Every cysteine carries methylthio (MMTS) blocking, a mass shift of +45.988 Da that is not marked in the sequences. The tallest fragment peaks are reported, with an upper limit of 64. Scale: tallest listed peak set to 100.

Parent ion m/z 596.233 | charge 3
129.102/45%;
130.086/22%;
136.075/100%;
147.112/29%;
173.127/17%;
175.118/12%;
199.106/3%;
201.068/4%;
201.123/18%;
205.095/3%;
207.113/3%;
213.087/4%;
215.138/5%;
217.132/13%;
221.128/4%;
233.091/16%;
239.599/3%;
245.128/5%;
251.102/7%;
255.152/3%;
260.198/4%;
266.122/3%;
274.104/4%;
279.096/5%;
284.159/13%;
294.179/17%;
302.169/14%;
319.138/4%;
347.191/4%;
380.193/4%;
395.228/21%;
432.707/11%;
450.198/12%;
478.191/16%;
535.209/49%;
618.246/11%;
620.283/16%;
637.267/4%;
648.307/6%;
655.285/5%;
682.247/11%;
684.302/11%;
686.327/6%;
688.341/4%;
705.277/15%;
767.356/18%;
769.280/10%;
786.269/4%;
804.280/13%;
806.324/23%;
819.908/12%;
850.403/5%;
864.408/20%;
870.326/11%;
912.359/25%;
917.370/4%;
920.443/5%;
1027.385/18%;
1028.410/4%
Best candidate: ELHQM(ox)CLTSM(ox)GPCGR
Posterior probability: 99%
Could also be: n/a
Modifications: oxidation on M5 and oxidation on M10 | Elemental formula: C68H115N21O23S6 | Theoretical neutral mass: 1785.6799 Da | Intensity explained: 31% | Bond coverage: 9 of 14 | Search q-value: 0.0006 | Precursor neutral mass: 1785.677 Da | Order taken from the database: E1-H3, Q4-M5, P12-G14
Peak assignments: 535.209 y_5+; 806.324 y_8-CH4SO+; 478.191 y_4+; 705.277 y_7-CH4SO+; 302.169 internal-LTS; 804.280 b_6+; 284.159 internal-LTS-H2O; 175.118 y_1+; 870.326 y_8+; 682.247 y_6+; 618.246 y_6-CH4SO+; 769.280 y_7+; 215.138 a_2+; 655.285 b_5+; 319.138 b_5-H2O++; 786.269 b_6-H2O+; 917.370 b_7+; 380.193 b_3+; 637.267 b_5-H2O+; 239.599 y_4++

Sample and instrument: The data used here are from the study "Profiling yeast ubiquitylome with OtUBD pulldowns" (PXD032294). Species of origin: Saccharomyces cerevisiae. Recorded for this sample: material: whole cell lysate, affinity pulldown eluate; medium: YPD; time: mid-exponential phase. The proteins had been digested by trypsin. These spectra were measured on Q Exactive.